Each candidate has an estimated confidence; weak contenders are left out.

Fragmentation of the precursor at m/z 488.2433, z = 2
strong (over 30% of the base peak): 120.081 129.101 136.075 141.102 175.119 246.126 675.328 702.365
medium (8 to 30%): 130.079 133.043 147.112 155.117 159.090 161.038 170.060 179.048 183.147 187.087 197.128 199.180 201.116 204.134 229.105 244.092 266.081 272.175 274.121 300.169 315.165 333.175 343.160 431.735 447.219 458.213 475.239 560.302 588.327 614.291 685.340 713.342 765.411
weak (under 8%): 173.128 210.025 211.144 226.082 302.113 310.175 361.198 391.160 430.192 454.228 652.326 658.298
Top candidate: C[Carbamidomethyl]ININWR - 99%
Elemental formula: C42H66N14O11S | Precursor mass error: -3.7 ppm | Cleavages seen: 5 of 6 | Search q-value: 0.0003 | From protein: Prolow-density lipoprotein receptor-related protein 1 (Lrp1, Q91ZX7) | Position in protein: 990-996 | Order taken from the database: C1-I2
Peaks accounted for:
a1	133.043
imm(W)	159.090
y1	175.119
a2	246.126
b2	274.121
y2	361.198
y3-NH3	458.213
y3	475.239
y4	588.327
y5-NH3	685.340
y5	702.365

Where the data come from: Origin (species): Mus musculus. Sample conditions: material: neural stem cell line from fetal forebrain. Digest: trypsin. Instrument of acquisition: Q Exactive.